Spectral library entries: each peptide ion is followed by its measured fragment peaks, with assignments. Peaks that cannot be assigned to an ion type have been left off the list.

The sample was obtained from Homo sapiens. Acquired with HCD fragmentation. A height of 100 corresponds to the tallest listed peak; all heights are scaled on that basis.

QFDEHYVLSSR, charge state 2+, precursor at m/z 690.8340
  110.071=30 imm(H)
  136.076=9 imm(Y)
  175.119=61 y1+
  349.184=16 y3+
  431.233=39 y7++
  462.267=23 y4+
  561.341=48 y5+
  640.239=10 b5-NH3+
  681.825=60 precursor-H2O++
  682.323=100 precursor-NH3++
  724.398=66 y6+
  861.471=8 y7+
  990.501=10 y8+
  1105.538=12 y9+
Match confidence: 0.99